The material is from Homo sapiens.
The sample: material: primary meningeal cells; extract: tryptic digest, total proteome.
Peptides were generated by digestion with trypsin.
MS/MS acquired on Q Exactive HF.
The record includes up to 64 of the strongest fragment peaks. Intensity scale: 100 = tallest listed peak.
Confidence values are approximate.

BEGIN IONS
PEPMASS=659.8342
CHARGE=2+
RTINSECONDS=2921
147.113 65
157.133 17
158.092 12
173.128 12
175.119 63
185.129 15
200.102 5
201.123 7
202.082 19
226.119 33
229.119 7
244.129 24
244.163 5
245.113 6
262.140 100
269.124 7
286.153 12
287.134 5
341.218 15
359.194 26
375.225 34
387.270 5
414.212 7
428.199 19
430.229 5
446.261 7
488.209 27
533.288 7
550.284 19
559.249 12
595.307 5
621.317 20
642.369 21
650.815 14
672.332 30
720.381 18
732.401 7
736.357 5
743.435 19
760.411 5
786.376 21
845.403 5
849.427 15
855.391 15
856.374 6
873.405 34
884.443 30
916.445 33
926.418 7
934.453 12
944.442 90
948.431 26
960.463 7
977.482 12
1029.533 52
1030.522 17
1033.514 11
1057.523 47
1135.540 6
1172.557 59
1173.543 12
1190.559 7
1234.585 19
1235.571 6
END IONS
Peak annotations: 147.113 [y1 +K]; 262.140 [y2 +D]; 375.225 [y3 +I]; 446.261 [y4 +A]; 533.288 [y5 +S]; 760.411 [y7 +LN]; 1033.514 [y10 +SDA]; 595.307 [y11^2 +R]; 286.153 [b2 +ER]; 488.209 [b4 +SD]; 559.249 [b5 +A]; 672.332 [b6 +L]; 786.376 [b7 +N]; 873.405 [b8 +S]; 944.442 [b9 +A]; 1057.523 [b10 +I]; 1172.557 [b11 +D]; 244.129 [y2-H2O]; 245.113 [y2-NH3]; 269.124 [b2-NH3]; 855.391 [b8-H2O]; 856.374 [b8-NH3]; 428.199 [b8-H2O^2]; 926.418 [b9-H2O]; 916.445 [a9]; 1029.533 [a10]; 157.133 [int. AL-CO]; 185.129 [int. AL]; 201.123 [int. ID-CO]; 202.082 [int. NS]; 229.119 [int. ID]
Candidate: ERSDALNSAIDK 0.99
PTMs: none
Calculated monoisotopic mass: 1317.6525 Da
Mass error: +1.1 ppm
Bonds covered: 10 of 11
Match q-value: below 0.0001
Protein match: Catenin alpha-1 (CTNNA1, P35221)
Position in protein: 359-370
Species: Homo sapiens
Measured neutral mass: 1317.654 Da